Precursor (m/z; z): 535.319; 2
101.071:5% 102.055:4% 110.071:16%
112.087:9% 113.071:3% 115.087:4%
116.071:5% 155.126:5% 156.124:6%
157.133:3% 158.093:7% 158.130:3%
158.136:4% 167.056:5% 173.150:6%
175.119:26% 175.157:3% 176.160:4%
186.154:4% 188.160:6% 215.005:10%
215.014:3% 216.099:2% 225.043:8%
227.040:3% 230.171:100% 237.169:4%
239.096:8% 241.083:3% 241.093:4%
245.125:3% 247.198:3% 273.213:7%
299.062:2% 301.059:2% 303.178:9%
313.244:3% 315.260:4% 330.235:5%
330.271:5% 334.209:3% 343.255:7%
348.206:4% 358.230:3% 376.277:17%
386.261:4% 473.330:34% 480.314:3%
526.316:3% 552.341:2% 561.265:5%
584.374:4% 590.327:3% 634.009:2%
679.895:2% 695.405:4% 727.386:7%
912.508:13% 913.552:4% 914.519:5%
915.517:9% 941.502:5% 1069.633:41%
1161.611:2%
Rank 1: [TMT6plex]-LHSQLSR
How sure: probable
Formula: C43[13C]4H81N14[15N]O13; Share of listed intensity explained: 48%; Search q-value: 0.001; From protein: Liprin-beta-2 (PPFIBP2, Q8ND30); Location: 257-263; Measured neutral mass: 1068.623 Da; Residues the ladder does not order: S3-Q4, L5-S6
Labelled peaks: 101.071 Q immonium | 110.071 H immonium | 112.087 R-NH3 immonium | 158.093 y1-NH3 | 175.119 y1 | 230.171 intact tag | 245.125 y2-NH3 | 315.260 a1 | 343.255 b1 | 348.206 b4++ | 480.314 b2 | 526.316 prec-H2O++ | 590.327 y5 | 695.405 b4 | 727.386 y6 | 1069.633 prec

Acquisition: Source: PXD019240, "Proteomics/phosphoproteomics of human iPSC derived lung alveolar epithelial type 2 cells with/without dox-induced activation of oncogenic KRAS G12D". Origin (species): Homo sapiens. The sample: strain: iPSC line with NKX2-1 GFP and SFTPC tdTomato reporters; material: iPSC-derived alveolar epithelial type 2 cells; genotype: doxycycline-inducible KRAS G12D in AAVS1; extract: whole proteome; tmt mix: doxycycline vs vehicle. Digestion was done with trypsin. The spectra were recorded on Q Exactive HF-X. Processing: isotope clusters collapsed and converted to charge 1; other peaks left as measured.